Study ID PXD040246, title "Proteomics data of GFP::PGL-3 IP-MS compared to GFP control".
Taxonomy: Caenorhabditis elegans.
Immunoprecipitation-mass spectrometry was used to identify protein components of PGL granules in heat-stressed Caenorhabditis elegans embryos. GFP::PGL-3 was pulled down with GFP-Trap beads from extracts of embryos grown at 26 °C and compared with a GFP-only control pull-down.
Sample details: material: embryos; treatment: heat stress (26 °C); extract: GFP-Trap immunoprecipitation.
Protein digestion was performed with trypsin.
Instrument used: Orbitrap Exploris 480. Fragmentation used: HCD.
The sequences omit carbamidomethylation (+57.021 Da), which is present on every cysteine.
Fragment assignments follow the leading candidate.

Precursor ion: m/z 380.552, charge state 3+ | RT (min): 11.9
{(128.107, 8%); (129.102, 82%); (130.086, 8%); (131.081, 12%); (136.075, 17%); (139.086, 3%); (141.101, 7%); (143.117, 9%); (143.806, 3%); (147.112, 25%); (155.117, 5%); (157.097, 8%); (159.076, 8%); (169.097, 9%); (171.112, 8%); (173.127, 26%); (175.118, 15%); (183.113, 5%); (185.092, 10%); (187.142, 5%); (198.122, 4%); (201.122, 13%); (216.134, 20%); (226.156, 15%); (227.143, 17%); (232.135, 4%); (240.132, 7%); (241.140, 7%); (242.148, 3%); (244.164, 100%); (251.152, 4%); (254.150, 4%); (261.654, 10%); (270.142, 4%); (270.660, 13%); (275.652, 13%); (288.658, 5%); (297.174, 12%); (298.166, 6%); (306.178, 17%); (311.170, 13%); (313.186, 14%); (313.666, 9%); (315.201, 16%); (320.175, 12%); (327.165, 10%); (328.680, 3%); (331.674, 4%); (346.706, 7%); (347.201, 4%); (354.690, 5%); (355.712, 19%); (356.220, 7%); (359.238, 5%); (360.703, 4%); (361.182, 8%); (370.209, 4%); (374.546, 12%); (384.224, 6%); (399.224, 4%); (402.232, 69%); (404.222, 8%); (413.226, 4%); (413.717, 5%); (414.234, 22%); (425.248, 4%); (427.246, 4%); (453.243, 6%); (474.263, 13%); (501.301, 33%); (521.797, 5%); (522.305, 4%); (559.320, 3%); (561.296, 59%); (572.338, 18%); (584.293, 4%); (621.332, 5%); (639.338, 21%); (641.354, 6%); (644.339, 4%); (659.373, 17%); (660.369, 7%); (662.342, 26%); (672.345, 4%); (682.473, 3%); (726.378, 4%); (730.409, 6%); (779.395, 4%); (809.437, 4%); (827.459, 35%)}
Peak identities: 129.102 is y1-18; 130.086 is y1-17; 131.081 is internal AS-28; 141.101 is internal PA-28; 143.117 is internal AV-28; 147.112 is y1; 157.097 is b3^2; 159.076 is internal AS; 169.097 is internal PA; 171.112 is internal AV; 185.092 is b2; 198.122 is internal SK-18; 216.134 is internal SK; 226.156 is y2-18; 232.135 is b5-18^2; 241.140 is b5^2; 242.148 is y5-18^2; 244.164 is y2; 251.152 is y5^2; 275.652 is b6-18^2; 311.170 is b7-18^2; 313.186 is b3; 315.201 is y3; 320.175 is b7^2; 327.165 is internal PASA; 360.703 is b8-18^2; 374.546 is p-18^3; 384.224 is y4-18; 402.232 is y4; 404.222 is b9-18^2; 413.226 is b9^2; 414.234 is y9^2; 501.301 is y5; 521.797 is y11^2; 572.338 is y6; 621.332 is b7-18; 639.338 is b7; 641.354 is y7-18; 659.373 is y7; 730.409 is y8; 827.459 is y9
Proposed sequence: PSKPASAVSAPK
Conf.: firm, 99%
Elemental formula: C50H86N14O16; Monoisotopic mass: 1138.6346 Da; Matched intensity: 62%; Backbone bonds with an ion: 11 of 11; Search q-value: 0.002; Order taken from the database: none